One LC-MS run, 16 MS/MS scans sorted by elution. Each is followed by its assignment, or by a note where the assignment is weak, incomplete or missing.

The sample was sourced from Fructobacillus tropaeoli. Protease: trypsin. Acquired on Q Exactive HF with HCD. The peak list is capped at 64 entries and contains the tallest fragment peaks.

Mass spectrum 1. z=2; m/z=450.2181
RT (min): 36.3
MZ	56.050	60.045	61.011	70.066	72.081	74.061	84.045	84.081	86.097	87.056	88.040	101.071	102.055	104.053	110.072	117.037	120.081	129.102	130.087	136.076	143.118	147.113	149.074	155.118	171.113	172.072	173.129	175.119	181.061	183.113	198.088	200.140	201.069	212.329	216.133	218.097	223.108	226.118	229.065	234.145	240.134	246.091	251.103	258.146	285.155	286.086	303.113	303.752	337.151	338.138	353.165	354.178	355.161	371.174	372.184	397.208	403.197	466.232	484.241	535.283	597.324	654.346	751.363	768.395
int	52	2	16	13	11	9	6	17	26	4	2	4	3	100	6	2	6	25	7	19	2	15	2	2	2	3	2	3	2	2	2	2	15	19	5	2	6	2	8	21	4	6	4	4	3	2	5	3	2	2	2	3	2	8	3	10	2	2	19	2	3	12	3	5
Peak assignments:
| m/z | ion |
|---|---|
| 147.113 | y1 |
| 234.145 | y2 |
| 397.208 | y3 |
| 484.241 | y4 |
| 597.324 | y5 |
| 654.346 | y6 |
| 768.395 | y7 |
| 246.091 | b2 |
| 303.113 | b3 |
| 129.102 | y1-18 |
| 130.087 | y1-17 |
| 216.133 | y2-18 |
| 466.232 | y4-18 |
| 751.363 | y7-17 |
| 229.065 | b2-17 |
| 286.086 | b3-17 |
| 218.097 | a2 |
| 143.118 | int. GL-28 |
| 171.113 | int. GL |
| 172.072 | int. NG |
| 223.108 | int. SY-28 |
| 240.134 | int. GLS-18 |
| 251.103 | int. SY |
| 258.146 | int. GLS |
| 285.155 | int. NGL |
| 338.138 | int. SYS |
| 60.045 | immonium S |
| 84.081 | immonium K-17 |
| 86.097 | immonium L/I |
| 87.056 | immonium N |
| 104.053 | immonium M |
| 136.076 | immonium Y |
Ranking: {"MNGLSYSK": 0.99}
Elemental formula: C38H62N10O13S
Theoretical neutral mass: 898.4219 Da
Matched intensity: 62%
Precursor neutral mass: 898.422 Da

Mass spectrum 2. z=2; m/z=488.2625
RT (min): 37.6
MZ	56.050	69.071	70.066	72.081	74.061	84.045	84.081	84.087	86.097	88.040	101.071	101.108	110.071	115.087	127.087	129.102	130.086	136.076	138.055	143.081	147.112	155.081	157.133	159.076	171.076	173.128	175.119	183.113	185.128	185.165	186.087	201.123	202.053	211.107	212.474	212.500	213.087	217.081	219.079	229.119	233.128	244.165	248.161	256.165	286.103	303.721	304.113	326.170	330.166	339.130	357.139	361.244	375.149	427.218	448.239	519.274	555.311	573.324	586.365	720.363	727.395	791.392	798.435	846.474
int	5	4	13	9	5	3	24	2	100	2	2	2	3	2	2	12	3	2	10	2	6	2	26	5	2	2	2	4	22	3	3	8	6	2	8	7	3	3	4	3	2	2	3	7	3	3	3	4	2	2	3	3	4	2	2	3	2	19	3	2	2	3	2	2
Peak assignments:
| m/z | ion |
|---|---|
| 147.112 | y1 |
| 248.161 | y2 |
| 361.244 | y3 |
| 573.324 | y5 |
| 720.363 | y6 |
| 791.392 | y7 |
| 185.128 | b2 |
| 256.165 | b3 |
| 129.102 | y1-18 |
| 130.086 | y1-17 |
| 555.311 | y5-18 |
| 727.395 | y7-64 |
| 798.435 | y8-64 |
| 157.133 | a2 |
| 115.087 | int. AA-28 |
| 143.081 | int. AA |
| 201.123 | int. DL-28 |
| 213.087 | int. PD |
| 219.079 | int. AM[+15.9949] |
| 229.119 | int. DL |
| 326.170 | int. PDL |
| 330.166 | int. DLT |
| 427.218 | int. PDLT |
| 70.066 | immonium P |
| 74.061 | immonium T |
| 84.081 | immonium K-17 |
| 86.097 | immonium L/I |
| 88.040 | immonium D |
| 101.108 | immonium K |
Ranking: {"IAAM[+15.9949]PDLTK": 0.99}
Elemental formula: C42H74N10O14S
Theoretical neutral mass: 974.5107 Da
Matched intensity: 70%
Precursor neutral mass: 974.510 Da

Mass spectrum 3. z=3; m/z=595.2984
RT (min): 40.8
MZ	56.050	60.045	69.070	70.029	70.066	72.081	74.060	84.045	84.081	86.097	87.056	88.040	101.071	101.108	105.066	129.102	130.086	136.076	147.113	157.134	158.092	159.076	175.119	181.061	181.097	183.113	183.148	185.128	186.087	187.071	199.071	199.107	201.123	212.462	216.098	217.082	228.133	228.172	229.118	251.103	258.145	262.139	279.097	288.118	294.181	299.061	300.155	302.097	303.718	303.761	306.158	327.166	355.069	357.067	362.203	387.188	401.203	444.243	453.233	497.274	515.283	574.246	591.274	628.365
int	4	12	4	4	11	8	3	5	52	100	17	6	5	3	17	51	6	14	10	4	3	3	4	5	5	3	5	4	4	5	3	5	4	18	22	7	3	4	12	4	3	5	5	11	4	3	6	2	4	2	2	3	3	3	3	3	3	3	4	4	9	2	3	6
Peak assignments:
| m/z | ion |
|---|---|
| 175.119 | y1 |
| 216.098 | b2 |
| 158.092 | y1-17 |
| 199.071 | b2-17 |
| 60.045 | a1 |
| 300.155 | int. IDA |
| 302.097 | int. DAD |
| 70.066 | immonium P |
| 74.060 | immonium T |
| 84.045 | immonium E-18 |
| 84.081 | immonium K-17 |
| 86.097 | immonium L/I |
| 88.040 | immonium D |
| 101.071 | immonium Q |
| 101.108 | immonium K |
Ranking: {"SQIDADPTLPQAEKDR": 0.60, "anything else": 0.40}
Precursor neutral mass: 1782.873 Da

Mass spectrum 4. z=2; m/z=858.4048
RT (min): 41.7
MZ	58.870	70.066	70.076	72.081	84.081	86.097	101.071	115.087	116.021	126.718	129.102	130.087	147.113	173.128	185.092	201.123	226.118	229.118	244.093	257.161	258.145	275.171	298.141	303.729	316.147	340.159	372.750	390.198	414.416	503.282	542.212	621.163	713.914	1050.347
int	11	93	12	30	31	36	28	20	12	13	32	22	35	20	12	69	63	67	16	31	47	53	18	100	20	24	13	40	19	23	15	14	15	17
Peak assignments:
| m/z | ion |
|---|---|
| 147.113 | y1 |
| 275.171 | y2 |
| 390.198 | y3 |
| 503.282 | y4 |
| 229.118 | b2 |
| 316.147 | b3 |
| 129.102 | y1-18 |
| 130.087 | y1-17 |
| 257.161 | y2-18 |
| 258.145 | y2-17 |
| 298.141 | b3-18 |
| 201.123 | a2 |
| 185.092 | int. SP |
| 226.118 | int. PQ |
| 244.093 | int. DQ |
| 340.159 | int. PQN |
| 70.066 | immonium P |
| 84.081 | immonium K-17 |
| 86.097 | immonium L/I |
| 101.071 | immonium Q |
Ranking: {"DLSPQNQTAEEIDQK": 0.90}
Elemental formula: C70H114N20O30
Theoretical neutral mass: 1714.8010 Da
Matched intensity: 71%
Precursor neutral mass: 1714.795 Da

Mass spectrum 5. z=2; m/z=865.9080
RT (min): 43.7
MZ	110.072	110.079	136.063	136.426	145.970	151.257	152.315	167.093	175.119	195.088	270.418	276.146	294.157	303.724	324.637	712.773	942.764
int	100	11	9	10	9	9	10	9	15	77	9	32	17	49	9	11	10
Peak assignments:
| m/z | ion |
|---|---|
| 175.119 | y1 |
| 195.088 | b2 |
| 294.157 | b3 |
| 276.146 | b3-18 |
| 167.093 | a2 |
| 110.072 | immonium H |
Ranking: {"HGVGYDNVDLQAASER": 0.60, "anything else": 0.40}
Precursor neutral mass: 1729.801 Da

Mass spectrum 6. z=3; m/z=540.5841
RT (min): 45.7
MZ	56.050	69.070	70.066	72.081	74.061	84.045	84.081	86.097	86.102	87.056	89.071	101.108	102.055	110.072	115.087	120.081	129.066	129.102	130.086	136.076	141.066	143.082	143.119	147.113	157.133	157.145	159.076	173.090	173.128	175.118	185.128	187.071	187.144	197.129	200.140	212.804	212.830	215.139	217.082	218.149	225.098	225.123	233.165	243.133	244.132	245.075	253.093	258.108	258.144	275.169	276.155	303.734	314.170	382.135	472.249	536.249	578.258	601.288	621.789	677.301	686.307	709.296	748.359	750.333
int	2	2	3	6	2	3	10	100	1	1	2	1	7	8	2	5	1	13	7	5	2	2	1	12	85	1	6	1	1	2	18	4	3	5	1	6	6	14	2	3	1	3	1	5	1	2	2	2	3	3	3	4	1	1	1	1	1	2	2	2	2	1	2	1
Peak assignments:
| m/z | ion |
|---|---|
| 147.113 | y1 |
| 74.061 | y1^2 |
| 218.149 | y2 |
| 275.169 | y3 |
| 536.249 | y5 |
| 185.128 | b2 |
| 314.170 | b3 |
| 129.102 | y1-18 |
| 130.086 | y1-17 |
| 200.140 | y2-18 |
| 258.144 | y3-17 |
| 472.249 | y5-64 |
| 748.359 | y7-64 |
| 157.133 | a2 |
| 129.066 | int. GA |
| 215.139 | int. IE-28 |
| 217.082 | int. ED-28 |
| 225.098 | int. DH-28 |
| 225.123 | int. IE-18 |
| 243.133 | int. IE |
| 245.075 | int. ED |
| 253.093 | int. DH |
| 382.135 | int. EDH |
| 84.045 | immonium E-18 |
| 84.081 | immonium K-17 |
| 86.097 | immonium L/I |
| 87.056 | immonium N |
| 101.108 | immonium K |
| 102.055 | immonium E |
| 110.072 | immonium H |
| 120.081 | immonium F |
Ranking: {"AIELEDHFENM[+15.9949]GAK": 0.90}
Elemental formula: C69H106N18O25S
Theoretical neutral mass: 1618.7297 Da
Matched intensity: 79%
Precursor neutral mass: 1618.730 Da

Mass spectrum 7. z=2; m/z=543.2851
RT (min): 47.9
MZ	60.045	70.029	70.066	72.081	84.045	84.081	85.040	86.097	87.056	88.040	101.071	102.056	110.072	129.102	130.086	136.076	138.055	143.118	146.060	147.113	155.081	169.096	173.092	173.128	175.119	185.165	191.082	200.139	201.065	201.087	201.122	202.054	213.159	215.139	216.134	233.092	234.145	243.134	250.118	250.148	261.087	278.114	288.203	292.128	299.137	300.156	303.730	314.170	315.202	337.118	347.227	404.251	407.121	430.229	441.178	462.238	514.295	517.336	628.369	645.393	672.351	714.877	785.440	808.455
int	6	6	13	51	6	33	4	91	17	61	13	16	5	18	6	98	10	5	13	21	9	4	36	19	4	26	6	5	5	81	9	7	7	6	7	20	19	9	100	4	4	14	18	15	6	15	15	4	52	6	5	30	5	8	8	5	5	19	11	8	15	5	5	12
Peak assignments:
| m/z | ion |
|---|---|
| 147.113 | y1 |
| 234.145 | y2 |
| 347.227 | y3 |
| 404.251 | y4 |
| 517.336 | y5 |
| 645.393 | y6 |
| 808.455 | y7 |
| 278.114 | b2 |
| 441.178 | b3 |
| 129.102 | y1-18 |
| 130.086 | y1-17 |
| 216.134 | y2-18 |
| 628.369 | y6-17 |
| 261.087 | b2-17 |
| 87.056 | a1 |
| 250.118 | a2 |
| 173.128 | int. LS-28 |
| 201.122 | int. LS |
| 292.128 | int. YQ |
| 462.238 | int. YQIG |
| 60.045 | immonium S |
| 84.045 | immonium Q-17 |
| 84.081 | immonium K-17 |
| 86.097 | immonium L/I |
| 101.071 | immonium Q |
| 136.076 | immonium Y |
Ranking: {"NYYQIGLSK": 0.99}
Elemental formula: C50H76N12O15
Theoretical neutral mass: 1084.5553 Da
Matched intensity: 51%
Precursor neutral mass: 1084.556 Da
Likely interfering peptide: AEVIEIDPAK/2 at m/z 542.80, with b2 201.087, b3 300.156, y3 315.202, y4 430.229, y7 785.440

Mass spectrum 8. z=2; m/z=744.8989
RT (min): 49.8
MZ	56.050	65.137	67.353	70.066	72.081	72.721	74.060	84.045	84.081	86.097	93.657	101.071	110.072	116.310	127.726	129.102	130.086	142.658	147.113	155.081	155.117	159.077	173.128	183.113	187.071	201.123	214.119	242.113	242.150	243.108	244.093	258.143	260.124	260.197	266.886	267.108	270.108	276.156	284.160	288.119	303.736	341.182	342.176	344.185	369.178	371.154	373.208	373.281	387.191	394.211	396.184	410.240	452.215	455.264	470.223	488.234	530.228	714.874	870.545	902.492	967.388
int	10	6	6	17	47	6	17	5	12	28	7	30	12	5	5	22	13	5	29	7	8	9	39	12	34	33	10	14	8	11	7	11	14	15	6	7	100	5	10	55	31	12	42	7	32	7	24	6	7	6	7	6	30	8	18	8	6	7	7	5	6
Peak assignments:
| m/z | ion |
|---|---|
| 147.113 | y1 |
| 260.197 | y2 |
| 373.281 | y3 |
| 902.492 | y8 |
| 187.071 | b2 |
| 288.119 | b3 |
| 387.191 | b4 |
| 488.234 | b5 |
| 129.102 | y1-18 |
| 130.086 | y1-17 |
| 270.108 | b3-18 |
| 369.178 | b4-18 |
| 470.223 | b5-18 |
| 159.077 | a2 |
| 260.124 | a3 |
| 173.128 | int. TV-28 |
| 183.113 | int. TV-18 |
| 201.123 | int. TV |
| 243.108 | int. NQ |
| 258.143 | int. TVG |
| 373.208 | int. ATVT |
| 72.081 | immonium V |
| 74.060 | immonium T |
| 84.045 | immonium E-18 |
| 84.081 | immonium K-17 |
| 86.097 | immonium L/I |
| 101.071 | immonium Q |
Ranking: {"DATVTVGNQTEILK": 0.99}
Elemental formula: C63H109N17O24
Theoretical neutral mass: 1487.7831 Da
Matched intensity: 65%
Precursor neutral mass: 1487.783 Da

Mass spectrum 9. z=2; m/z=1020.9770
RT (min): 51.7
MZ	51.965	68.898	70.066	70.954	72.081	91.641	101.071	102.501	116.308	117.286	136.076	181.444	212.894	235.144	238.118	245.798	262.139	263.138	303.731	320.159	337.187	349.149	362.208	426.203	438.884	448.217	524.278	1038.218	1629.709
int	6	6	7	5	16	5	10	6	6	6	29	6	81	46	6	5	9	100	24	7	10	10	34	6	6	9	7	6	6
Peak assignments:
| m/z | ion |
|---|---|
| 262.139 | y2 |
| 524.278 | y4 |
| 263.138 | b2 |
| 362.208 | b3 |
| 235.144 | a2 |
| 320.159 | int. VYG |
| 349.149 | int. YGQ |
| 426.203 | int. YVY |
| 448.217 | int. VYGQ |
| 70.066 | immonium P |
| 72.081 | immonium V |
| 101.071 | immonium Q |
| 136.076 | immonium Y |
Ranking: {"VYVYGQPETTSYEYVDK": 0.90}
Elemental formula: C94H133N19O32
Theoretical neutral mass: 2039.9364 Da
Matched intensity: 61%
Precursor neutral mass: 2039.939 Da

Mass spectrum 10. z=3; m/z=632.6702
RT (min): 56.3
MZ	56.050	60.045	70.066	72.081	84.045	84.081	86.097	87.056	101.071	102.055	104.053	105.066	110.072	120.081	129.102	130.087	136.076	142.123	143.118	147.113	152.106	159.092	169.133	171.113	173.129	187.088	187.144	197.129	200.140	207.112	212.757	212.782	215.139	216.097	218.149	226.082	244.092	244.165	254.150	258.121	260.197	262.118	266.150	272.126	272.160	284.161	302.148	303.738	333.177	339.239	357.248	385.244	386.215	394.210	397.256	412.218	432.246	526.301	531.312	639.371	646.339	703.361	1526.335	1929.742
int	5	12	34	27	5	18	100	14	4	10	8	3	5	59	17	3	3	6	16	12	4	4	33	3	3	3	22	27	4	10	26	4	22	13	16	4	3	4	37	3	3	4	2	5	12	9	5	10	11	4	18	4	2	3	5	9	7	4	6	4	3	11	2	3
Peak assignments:
| m/z | ion |
|---|---|
| 147.113 | y1 |
| 260.197 | y2 |
| 397.256 | y3 |
| 526.301 | y4 |
| 215.139 | b2 |
| 272.160 | b3 |
| 385.244 | b4 |
| 129.102 | y1-18 |
| 130.087 | y1-17 |
| 412.218 | y7-18^2 |
| 197.129 | b2-18 |
| 254.150 | b3-18 |
| 187.144 | a2 |
| 244.165 | a3 |
| 357.248 | a4 |
| 143.118 | int. GI-28 |
| 171.113 | int. GI |
| 216.097 | int. SQ |
| 266.150 | int. PVS-18 |
| 284.161 | int. PVS |
| 60.045 | immonium S |
| 70.066 | immonium P |
| 72.081 | immonium V |
| 84.045 | immonium E-18 |
| 84.081 | immonium K-17 |
| 86.097 | immonium L/I |
| 101.071 | immonium Q |
| 102.055 | immonium E |
| 104.053 | immonium M |
| 110.072 | immonium H |
Ranking: {"LTGIPVSQMGASDIEHLK": 0.90}
Elemental formula: C82H138N22O27S
Theoretical neutral mass: 1894.9822 Da
Matched intensity: 62%
Precursor neutral mass: 1894.989 Da
Likely interfering peptide: KAWESLSFNEGDVVDAK/3 at m/z 632.31, with b2 200.140, y2 218.149, y3 333.177, y4 432.246, y5 531.312, y6 646.339, y7 703.361

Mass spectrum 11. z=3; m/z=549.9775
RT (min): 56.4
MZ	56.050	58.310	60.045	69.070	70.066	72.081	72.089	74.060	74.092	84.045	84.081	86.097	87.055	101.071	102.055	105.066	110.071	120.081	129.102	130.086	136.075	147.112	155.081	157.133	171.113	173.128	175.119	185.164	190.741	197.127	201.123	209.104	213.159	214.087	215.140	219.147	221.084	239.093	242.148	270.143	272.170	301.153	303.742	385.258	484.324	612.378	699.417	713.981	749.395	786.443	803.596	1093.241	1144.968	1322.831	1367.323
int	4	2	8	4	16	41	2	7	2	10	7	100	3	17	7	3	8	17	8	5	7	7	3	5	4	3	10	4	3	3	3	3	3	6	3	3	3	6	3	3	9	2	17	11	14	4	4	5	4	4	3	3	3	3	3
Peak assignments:
| m/z | ion |
|---|---|
| 175.119 | y1 |
| 272.170 | y2 |
| 385.258 | y3 |
| 484.324 | y4 |
| 612.378 | y5 |
| 699.417 | y6 |
| 786.443 | y7 |
| 171.113 | b2 |
| 749.395 | b7 |
| 173.128 | int. IS-28 |
| 185.164 | int. VL-28 |
| 201.123 | int. IS |
| 209.104 | int. HA |
| 213.159 | int. VL |
| 60.045 | immonium S |
| 70.066 | immonium P |
| 72.081 | immonium V |
| 84.045 | immonium E-18 |
| 86.097 | immonium L/I |
| 101.071 | immonium Q |
| 102.055 | immonium E |
| 110.071 | immonium H |
Ranking: {"LGLHAQEISSQVLPR": 0.99}
Elemental formula: C72H122N22O22
Theoretical neutral mass: 1646.9104 Da
Matched intensity: 64%
Precursor neutral mass: 1646.911 Da

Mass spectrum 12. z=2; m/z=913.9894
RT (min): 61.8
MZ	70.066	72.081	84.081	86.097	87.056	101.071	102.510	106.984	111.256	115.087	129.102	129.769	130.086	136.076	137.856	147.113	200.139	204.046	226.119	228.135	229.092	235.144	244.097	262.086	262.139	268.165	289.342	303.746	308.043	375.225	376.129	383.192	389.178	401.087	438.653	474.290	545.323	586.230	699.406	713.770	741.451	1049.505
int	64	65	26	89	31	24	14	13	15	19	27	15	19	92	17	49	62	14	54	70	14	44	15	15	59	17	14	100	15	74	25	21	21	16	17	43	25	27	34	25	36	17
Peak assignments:
| m/z | ion |
|---|---|
| 147.113 | y1 |
| 262.139 | y2 |
| 375.225 | y3 |
| 474.290 | y4 |
| 545.323 | y5 |
| 741.451 | y7 |
| 228.135 | b2 |
| 129.102 | y1-18 |
| 130.086 | y1-17 |
| 586.230 | b5-17 |
| 87.056 | a1 |
| 200.139 | a2 |
| 229.092 | int. NN |
| 262.086 | int. NM[+15.9949] |
| 268.165 | int. APV |
| 376.129 | int. NNM[+15.9949] |
| 70.066 | immonium P |
| 72.081 | immonium V |
| 84.081 | immonium K-17 |
| 86.097 | immonium L/I |
Ranking: {"NLNNM[+15.9949]LGLEAPVAVIDK": 0.90}
Elemental formula: C79H135N21O26S
Theoretical neutral mass: 1825.9608 Da
Matched intensity: 58%
Precursor neutral mass: 1825.964 Da

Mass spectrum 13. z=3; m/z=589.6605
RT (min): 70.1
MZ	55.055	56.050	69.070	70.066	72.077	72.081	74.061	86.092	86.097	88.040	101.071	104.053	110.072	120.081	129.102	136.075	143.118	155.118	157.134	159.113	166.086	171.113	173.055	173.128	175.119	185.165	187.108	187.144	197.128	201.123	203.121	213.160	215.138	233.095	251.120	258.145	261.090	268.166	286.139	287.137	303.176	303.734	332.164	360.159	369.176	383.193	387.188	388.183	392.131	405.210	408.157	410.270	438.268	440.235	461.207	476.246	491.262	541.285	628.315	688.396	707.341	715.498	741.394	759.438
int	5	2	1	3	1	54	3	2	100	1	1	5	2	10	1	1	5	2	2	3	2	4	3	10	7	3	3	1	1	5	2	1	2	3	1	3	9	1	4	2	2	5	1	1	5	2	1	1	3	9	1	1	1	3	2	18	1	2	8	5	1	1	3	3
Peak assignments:
| m/z | ion |
|---|---|
| 175.119 | y1 |
| 405.210 | y3 |
| 476.246 | y4 |
| 688.396 | y6 |
| 759.438 | y7 |
| 171.113 | b2 |
| 268.166 | b3 |
| 438.268 | b5 |
| 287.137 | y2-17 |
| 388.183 | y3-17 |
| 741.394 | y15-18^2 |
| 143.118 | a2 |
| 185.165 | int. VI-28 |
| 213.160 | int. VI |
| 383.193 | int. PGID |
| 70.066 | immonium P |
| 72.081 | immonium V |
| 74.061 | immonium T |
| 86.097 | immonium L/I |
| 88.040 | immonium D |
Ranking: {"LGPGIDDLGGLAVIATER": 0.90}
Elemental formula: C77H131N21O26
Theoretical neutral mass: 1765.9574 Da
Matched intensity: 65%
Precursor neutral mass: 1765.960 Da
Likely interfering peptide: DGLTVMEMFISTHGAR/3 at m/z 588.95, with b2 173.055, b3 286.139, y3 303.176, b4 387.188, y4 440.235, y5 541.285, y6 628.315

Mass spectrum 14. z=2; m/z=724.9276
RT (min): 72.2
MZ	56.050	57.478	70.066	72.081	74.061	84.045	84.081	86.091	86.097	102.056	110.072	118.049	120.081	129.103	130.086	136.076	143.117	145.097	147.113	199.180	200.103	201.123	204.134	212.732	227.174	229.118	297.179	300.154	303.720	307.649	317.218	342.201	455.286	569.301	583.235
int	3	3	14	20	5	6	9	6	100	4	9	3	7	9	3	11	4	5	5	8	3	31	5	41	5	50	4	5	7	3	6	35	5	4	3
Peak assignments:
| m/z | ion |
|---|---|
| 147.113 | y1 |
| 204.134 | y2 |
| 317.218 | y3 |
| 569.301 | y5 |
| 229.118 | b2 |
| 342.201 | b3 |
| 455.286 | b4 |
| 129.103 | y1-18 |
| 130.086 | y1-17 |
| 201.123 | a2 |
| 199.180 | int. LL-28 |
| 200.103 | int. AGA |
| 227.174 | int. LL |
| 84.081 | immonium K-17 |
| 86.097 | immonium L/I |
| 110.072 | immonium H |
Ranking: {"DLLLAGALLHDLGK": 0.99}
Elemental formula: C66H113N17O19
Theoretical neutral mass: 1447.8399 Da
Matched intensity: 65%
Precursor neutral mass: 1447.841 Da

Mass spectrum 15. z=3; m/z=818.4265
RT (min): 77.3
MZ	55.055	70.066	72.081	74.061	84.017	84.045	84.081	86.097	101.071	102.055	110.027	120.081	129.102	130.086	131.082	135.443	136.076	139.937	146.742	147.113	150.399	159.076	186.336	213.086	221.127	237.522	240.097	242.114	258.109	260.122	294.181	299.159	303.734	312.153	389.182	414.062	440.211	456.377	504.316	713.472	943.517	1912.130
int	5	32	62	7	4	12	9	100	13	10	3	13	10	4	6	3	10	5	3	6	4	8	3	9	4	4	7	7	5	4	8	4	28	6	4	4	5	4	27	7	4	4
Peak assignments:
| m/z | ion |
|---|---|
| 147.113 | y1 |
| 74.061 | y1^2 |
| 294.181 | y2 |
| 504.316 | y4 |
| 943.517 | y8 |
| 159.076 | b2 |
| 260.122 | b3 |
| 129.102 | y1-18 |
| 130.086 | y1-17 |
| 242.114 | b3-18 |
| 389.182 | b4-18 |
| 131.082 | a2 |
| 213.086 | int. PD |
| 240.097 | int. QE-18 |
| 258.109 | int. QE |
| 312.153 | int. VPD |
| 440.211 | int. PDVQ |
| 70.066 | immonium P |
| 72.081 | immonium V |
| 84.045 | immonium E-18 |
| 84.081 | immonium K-17 |
| 86.097 | immonium L/I |
| 101.071 | immonium Q |
| 102.055 | immonium E |
| 120.081 | immonium F |
| 136.076 | immonium Y |
Ranking: {"SATFYQETLEQLVPDVQPIFK": 0.90}
Elemental formula: C114H173N25O35
Theoretical neutral mass: 2452.2526 Da
Matched intensity: 81%
Precursor neutral mass: 2452.258 Da

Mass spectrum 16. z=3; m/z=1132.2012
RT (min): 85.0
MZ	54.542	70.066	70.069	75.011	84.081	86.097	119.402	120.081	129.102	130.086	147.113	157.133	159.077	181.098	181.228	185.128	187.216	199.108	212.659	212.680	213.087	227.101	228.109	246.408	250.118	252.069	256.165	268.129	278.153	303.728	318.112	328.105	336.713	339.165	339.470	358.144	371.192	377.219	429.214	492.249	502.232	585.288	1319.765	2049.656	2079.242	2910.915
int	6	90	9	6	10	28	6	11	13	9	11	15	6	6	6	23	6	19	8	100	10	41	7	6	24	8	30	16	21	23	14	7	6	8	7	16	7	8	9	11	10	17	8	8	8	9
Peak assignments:
| m/z | ion |
|---|---|
| 147.113 | y1 |
| 278.153 | y2 |
| 377.219 | y3 |
| 492.249 | y4 |
| 185.128 | b2 |
| 256.165 | b3 |
| 502.232 | b5 |
| 129.102 | y1-18 |
| 130.086 | y1-17 |
| 157.133 | a2 |
| 318.112 | int. AMD |
| 371.192 | int. VGDV |
| 585.288 | int. PTSALD |
| 70.066 | immonium P |
| 84.081 | immonium K-17 |
| 86.097 | immonium L/I |
| 120.081 | immonium F |
Ranking: {"ALAMDPDIMLFDEPTSALDPEM[+15.9949]VGDVLDVMK": 0.35, "ALAMDPDIM[+15.9949]LFDEPTSALDPEMVGDVLDVMK": 0.25, "anything else": 0.40}
The site of the modification is ambiguous.
Precursor neutral mass: 3393.582 Da